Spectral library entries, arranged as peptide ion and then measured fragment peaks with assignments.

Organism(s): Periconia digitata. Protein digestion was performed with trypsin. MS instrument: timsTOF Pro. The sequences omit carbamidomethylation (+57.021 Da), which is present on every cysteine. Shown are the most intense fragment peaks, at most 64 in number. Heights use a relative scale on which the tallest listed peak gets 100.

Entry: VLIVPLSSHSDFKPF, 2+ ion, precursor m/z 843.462
1685.917 | 100 (parent)
1261.616 | 79 (y11)
999.478 | 15
1360.677 | 12 (y12)
1423.775 | 12 (b13)
326.239 | 10 (b3)
263.133 | 5 (y2)
425.310 | 5 (b4)
1052.470 | 4
1098.556 | 4
741.377 | 4
871.378 | 4
809.504 | 4 (b8)
391.230 | 3 (y3)
538.298 | 3 (y4)
737.892 | 3
1243.596 | 3 (y11-H2O)
789.354 | 3
1149.657 | 2
877.414 | 2 (y7)
397.318 | 2
903.432 | 2
835.457 | 2
702.308 | 2
727.478 | 2
514.185 | 2
1473.752 | 2 (y13)
886.390 | 2
427.149 | 2
744.344 | 1
769.930 | 1
459.200 | 1
611.812 | 1
592.295 | 1
661.247 | 1
854.470 | 1
794.435 | 1
953.441 | 1
737.388 | 1 (y13 2+)
921.479 | 1
294.111 | 1
873.408 | 1
871.496 | 1
536.372 | 1
1586.825 | 1 (y14)
212.377 | 1
523.364 | 1
598.817 | 1
680.715 | 1
446.240 | 1
ID confidence: 99%

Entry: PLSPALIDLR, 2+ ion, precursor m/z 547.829
797.483 | 100 (y7)
884.514 | 96 (y8)
997.603 | 27 (y9)
1094.647 | 24 (parent)
700.427 | 19 (y6)
629.394 | 18 (y5)
807.452 | 9 (b8)
516.311 | 5 (y4)
288.200 | 5 (y2)
403.225 | 5 (y3)
1076.664 | 5
298.173 | 4 (b3)
434.254 | 4 (y8-NH3 2+)
866.502 | 3 (y8-H2O)
894.497 | 3
369.210 | 2 (internal LSPA)
510.286 | 2 (internal PALID)
597.326 | 2
780.457 | 2 (y7-NH3)
443.260 | 2
395.270 | 2
482.287 | 2
683.398 | 2 (y6-NH3)
433.756 | 2 (y8-H2O 2+)
367.253 | 2
710.405 | 2
365.215 | 1
465.983 | 1
886.362 | 1
837.513 | 1
509.275 | 1
983.507 | 1
1007.574 | 1
855.511 | 1
ID confidence: 99%

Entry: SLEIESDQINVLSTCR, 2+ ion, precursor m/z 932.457
849.409 | 100 (y7)
1864.900 | 98
1761.867 | 64
923.953 | 60 (parent-NH3 2+)
523.226 | 59 (y4)
636.311 | 47 (y5)
1228.600 | 46 (b11)
902.408 | 46 (b8)
1846.963 | 36
1015.490 | 33 (b9)
1090.580 | 33 (y9)
572.293 | 32 (b5)
963.512 | 25
1421.650 | 24 (y12)
659.316 | 22 (b6)
1293.643 | 22
330.165 | 19 (b3)
436.194 | 19 (y3)
1341.696 | 18 (b12)
735.377 | 17 (y6)
1087.526 | 17
842.742 | 17
814.346 | 17
1694.821 | 16
756.337 | 16 (b7-H2O)
1092.569 | 15
916.443 | 15
1428.695 | 15 (b13)
872.434 | 13
215.136 | 12
880.884 | 12
544.297 | 12 (a5)
641.310 | 12 (b6-H2O)
884.404 | 11 (b8-H2O)
779.362 | 11
1123.565 | 11
822.461 | 10
1074.535 | 10
716.300 | 10
1047.534 | 10
923.453 | 10 (parent-H2O 2+)
832.896 | 10
768.372 | 10
685.267 | 9
614.257 | 9
872.317 | 9
443.250 | 9 (b4)
646.807 | 9 (y11 2+)
962.517 | 9 (y8)
225.114 | 9
1201.607 | 9
513.282 | 9
425.240 | 9 (b4-H2O)
639.318 | 8
930.450 | 8
1538.791 | 8
524.237 | 8
1210.686 | 8
914.849 | 8
336.147 | 8
1044.521 | 8
810.812 | 8
1324.675 | 8 (b12-NH3)
881.939 | 8
ID confidence: 99%